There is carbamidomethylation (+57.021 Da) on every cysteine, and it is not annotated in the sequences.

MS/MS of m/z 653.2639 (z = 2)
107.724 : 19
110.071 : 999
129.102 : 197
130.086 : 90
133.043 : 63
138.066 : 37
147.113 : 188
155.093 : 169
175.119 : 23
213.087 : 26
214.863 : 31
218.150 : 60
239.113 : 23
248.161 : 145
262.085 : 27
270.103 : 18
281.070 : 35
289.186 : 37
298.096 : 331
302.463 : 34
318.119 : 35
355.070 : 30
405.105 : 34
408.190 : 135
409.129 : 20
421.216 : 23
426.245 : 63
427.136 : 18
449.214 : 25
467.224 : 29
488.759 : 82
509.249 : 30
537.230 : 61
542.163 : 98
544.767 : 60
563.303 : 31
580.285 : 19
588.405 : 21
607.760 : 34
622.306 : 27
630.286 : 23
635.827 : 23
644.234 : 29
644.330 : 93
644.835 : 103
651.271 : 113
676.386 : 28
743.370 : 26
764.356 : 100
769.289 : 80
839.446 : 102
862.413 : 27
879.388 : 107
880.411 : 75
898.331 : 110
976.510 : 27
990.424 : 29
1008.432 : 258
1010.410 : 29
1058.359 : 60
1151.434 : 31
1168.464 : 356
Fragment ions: 147.11: y1, 248.16: y2, 408.19: y3, 537.23: y4, 651.27: y5, 764.36: y6, 879.39: y7, 1008.43: y8, 1168.46: y9, 298.10: b2, 427.14: b3, 542.16: b4, 769.29: b6, 898.33: b7, 1058.36: b8, 129.10: y1-H2O, 130.09: y1-NH3, 990.42: y8-H2O, 1151.43: y9-NH3, 409.13: b3-H2O, 270.10: a2, 262.09: internal CT, 405.11: internal CED, 110.07: H immonium, 133.04: C(cam) immonium
Leading candidate: HCEDINECTK
ID confidence: high
Runners-up: none in contention
Mods: only the fixed ones; Chemical formula: C50H80N16O21S2; Intensity explained: 70%; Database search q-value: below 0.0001; Protein: EGF-like domain-containing protein (A0A7M7PZD4); Position in protein: 4083-4092; Measured neutral mass: 1304.513 Da; Residues whose order the peaks leave open: none
Probable co-eluting peptide: ETVHYLHHAAK (2+, m/z 653.34): 218.15: y2, 289.19: y3, 426.25: y4, 467.22: b4, 563.30: y5, 630.29: b5, 676.39: y6, 743.37: b6, 839.45: y7, 976.51: y8

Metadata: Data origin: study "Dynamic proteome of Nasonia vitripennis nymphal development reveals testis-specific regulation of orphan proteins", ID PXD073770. Material from Nasonia vitripennis was analysed. Protein cleavage by trypsin. For these measurements the instrument was Q Exactive HF.